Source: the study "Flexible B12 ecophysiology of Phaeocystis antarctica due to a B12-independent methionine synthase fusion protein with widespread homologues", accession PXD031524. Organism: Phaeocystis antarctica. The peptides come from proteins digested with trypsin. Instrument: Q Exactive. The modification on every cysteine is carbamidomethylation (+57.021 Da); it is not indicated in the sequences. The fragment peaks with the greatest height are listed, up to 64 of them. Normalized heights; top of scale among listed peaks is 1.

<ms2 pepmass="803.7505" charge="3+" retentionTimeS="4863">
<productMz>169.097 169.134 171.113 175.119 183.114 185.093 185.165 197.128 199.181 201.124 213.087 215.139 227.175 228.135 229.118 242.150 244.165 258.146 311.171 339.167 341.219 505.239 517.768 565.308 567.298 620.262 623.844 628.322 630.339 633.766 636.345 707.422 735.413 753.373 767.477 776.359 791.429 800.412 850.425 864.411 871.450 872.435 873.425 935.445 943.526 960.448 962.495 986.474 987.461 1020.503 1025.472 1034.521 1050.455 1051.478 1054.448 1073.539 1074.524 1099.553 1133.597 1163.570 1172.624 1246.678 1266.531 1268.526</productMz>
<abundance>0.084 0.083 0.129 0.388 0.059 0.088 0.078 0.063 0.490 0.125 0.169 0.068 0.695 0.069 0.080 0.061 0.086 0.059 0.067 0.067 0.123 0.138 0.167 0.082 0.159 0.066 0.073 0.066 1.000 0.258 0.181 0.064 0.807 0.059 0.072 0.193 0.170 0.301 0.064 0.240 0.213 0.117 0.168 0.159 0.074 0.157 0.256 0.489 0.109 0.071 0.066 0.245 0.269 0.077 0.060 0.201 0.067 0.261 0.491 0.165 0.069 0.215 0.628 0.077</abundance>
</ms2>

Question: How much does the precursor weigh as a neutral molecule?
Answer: It is 2408.230 Da, since (m/z − 1.00728) × 3 gives that value.

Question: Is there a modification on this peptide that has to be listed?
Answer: Yes. Reportable: oxidation on M17.

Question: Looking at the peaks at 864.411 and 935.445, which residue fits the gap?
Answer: The residue mass of alanine (A) is 71.037, which matches the gap of 71.034.

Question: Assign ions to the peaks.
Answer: 630.339 (y5); 735.413 (b7); 1133.597 (b11); 986.474 (y9-CH4SO); 175.119 (y1); 800.412 (y7-CH4SO); 1099.553 (y10-CH4SO); 1034.521 (b10); 864.411 (y7); 1246.678 (b12); 871.450 (y8-CH4SO); 636.345 (b6); 517.768 (b10²⁺); 1163.570 (y10); 935.445 (y8); 567.298 (b11²⁺); 171.113 (b2); 244.165 (a3); 623.844 (b12²⁺); 707.422 (a7)

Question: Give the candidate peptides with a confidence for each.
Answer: GITNLHVPSDVIIDASM[+15.9949]PCVVR
Assignment confidence: firm

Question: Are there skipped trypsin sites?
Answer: None.